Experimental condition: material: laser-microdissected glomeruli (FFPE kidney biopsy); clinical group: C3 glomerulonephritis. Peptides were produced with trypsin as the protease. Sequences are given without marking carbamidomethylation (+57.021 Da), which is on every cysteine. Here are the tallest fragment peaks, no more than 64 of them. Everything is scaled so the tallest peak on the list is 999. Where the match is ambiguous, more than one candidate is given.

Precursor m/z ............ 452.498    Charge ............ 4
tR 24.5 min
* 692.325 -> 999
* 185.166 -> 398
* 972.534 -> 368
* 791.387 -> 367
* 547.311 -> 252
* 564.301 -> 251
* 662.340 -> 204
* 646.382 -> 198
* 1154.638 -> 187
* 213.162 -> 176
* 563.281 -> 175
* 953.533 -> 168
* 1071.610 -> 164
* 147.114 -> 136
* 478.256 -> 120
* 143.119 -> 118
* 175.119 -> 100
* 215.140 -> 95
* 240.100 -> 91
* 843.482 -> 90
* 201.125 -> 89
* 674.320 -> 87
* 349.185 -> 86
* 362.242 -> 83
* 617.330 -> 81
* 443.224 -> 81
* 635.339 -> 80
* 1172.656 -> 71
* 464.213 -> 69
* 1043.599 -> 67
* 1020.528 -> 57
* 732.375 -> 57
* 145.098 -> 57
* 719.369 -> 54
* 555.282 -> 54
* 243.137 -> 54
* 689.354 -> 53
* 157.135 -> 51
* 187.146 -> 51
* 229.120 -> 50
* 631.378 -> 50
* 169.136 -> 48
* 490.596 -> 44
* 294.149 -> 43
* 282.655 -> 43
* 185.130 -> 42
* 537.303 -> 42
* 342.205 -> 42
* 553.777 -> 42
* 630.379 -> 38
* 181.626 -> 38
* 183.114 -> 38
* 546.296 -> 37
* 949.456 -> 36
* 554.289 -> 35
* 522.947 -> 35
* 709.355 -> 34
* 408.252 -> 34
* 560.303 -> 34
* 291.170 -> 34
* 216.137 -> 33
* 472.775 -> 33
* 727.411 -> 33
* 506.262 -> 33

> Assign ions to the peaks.
mz,ion
147.114,y1
362.242,y3
181.626,y3^2
564.301,y5
282.655,y5^2
635.339,y6
560.303,y15^3
843.482,b7
972.534,b8
1071.610,b9
1172.656,b10
554.289,b15^3
546.296,y5-H2O
617.330,y6-H2O
719.369,y7-NH3
478.256,b8-NH3^2
1154.638,b10-H2O

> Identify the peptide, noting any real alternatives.
KLDHLHVEVTASN(+0.98)SKK - 98%

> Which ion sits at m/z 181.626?
That peak, m/z 181.626, is y3^2: the last 3 residues (SKK), charge 2+.

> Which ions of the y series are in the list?
y1, y3, y5, y6 and y15.

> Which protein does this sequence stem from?
Inter-alpha-trypsin inhibitor heavy chain H5 (ITIH5, Q86UX2), residues 522 to 537.

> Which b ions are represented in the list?
b7, b8, b9, b10 and b15.